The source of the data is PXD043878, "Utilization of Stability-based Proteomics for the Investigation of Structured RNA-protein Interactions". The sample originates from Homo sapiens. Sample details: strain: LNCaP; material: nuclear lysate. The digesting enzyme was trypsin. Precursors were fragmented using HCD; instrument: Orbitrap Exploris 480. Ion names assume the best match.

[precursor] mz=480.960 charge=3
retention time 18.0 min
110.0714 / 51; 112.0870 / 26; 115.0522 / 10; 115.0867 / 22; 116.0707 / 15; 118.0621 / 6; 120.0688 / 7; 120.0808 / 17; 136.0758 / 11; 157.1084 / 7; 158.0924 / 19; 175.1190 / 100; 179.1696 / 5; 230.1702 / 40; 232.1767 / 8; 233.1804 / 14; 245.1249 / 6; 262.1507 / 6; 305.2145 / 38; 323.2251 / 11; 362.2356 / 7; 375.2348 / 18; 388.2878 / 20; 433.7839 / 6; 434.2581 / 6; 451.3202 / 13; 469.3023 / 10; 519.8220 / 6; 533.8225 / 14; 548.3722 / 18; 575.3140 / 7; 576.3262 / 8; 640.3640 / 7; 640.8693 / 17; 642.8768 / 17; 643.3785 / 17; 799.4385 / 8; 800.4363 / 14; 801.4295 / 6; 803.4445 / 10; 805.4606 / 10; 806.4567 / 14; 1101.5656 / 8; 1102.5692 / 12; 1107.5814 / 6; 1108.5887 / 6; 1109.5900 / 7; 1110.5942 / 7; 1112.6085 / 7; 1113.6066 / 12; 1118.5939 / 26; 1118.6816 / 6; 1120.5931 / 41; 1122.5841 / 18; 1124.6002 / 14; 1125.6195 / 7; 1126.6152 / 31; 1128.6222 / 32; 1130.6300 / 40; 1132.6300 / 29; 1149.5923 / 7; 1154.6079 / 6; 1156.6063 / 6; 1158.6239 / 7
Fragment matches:
112.0870,imm R-NH3
157.1084,y1-H2O+
158.0924,y1-NH3+
175.1190,y1+
245.1249,y2-NH3+
262.1507,y2+
305.2145,whole tag
375.2348,y3+
433.7839,b2++
434.2581,b1+
469.3023,b3++
533.8225,b4++
575.3140,y5+
Best match: [+304.2071]-EK[+304.2071]AELSR
Confidence: 99%
Modifications: a TMTpro tag on the N-terminus and a TMTpro tag on K2
Matched intensity: 26%
Bond coverage: 6 of 6
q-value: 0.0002
From protein: Nuclear mitotic apparatus protein 1 (NUMA1, Q14980)
Organism: Homo sapiens
Order not shown by the fragments: none